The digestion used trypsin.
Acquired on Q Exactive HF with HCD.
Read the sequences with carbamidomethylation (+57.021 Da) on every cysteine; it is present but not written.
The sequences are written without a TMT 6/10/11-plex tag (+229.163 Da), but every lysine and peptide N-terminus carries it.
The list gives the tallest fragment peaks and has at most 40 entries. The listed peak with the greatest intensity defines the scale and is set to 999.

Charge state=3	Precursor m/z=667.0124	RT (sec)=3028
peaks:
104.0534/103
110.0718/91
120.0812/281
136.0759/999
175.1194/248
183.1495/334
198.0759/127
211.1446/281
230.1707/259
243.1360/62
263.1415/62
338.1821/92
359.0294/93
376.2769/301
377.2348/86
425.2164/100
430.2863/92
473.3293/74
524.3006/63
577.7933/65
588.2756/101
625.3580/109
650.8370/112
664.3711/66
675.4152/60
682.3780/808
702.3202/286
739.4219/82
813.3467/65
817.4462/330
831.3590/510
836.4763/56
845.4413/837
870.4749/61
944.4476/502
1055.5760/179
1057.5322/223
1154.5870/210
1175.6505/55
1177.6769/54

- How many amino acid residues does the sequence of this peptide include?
  Residue count: 14.

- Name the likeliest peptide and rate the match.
  * FFTGYPLIENYSYR - 99%

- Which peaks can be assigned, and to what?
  {"120.0812": "immonium F", "136.0759": "immonium Y", "175.1194": "y1+", "183.1495": "int. PL-CO", "211.1446": "int. PL", "230.1707": "cleaved tag", "243.1360": "int. IE", "338.1821": "y2+", "377.2348": "b1+", "425.2164": "y3+", "524.3006": "b2+", "577.7933": "y9++", "588.2756": "y4+", "625.3580": "b3+", "664.3711": "b4-H2O+", "682.3780": "b4+", "702.3202": "y5+", "813.3467": "y6-H2O+", "817.4462": "a5+", "831.3590": "y6+", "845.4413": "b5+", "944.4476": "y7+", "1055.5760": "b7+", "1057.5322": "y8+", "1154.5870": "y9+"}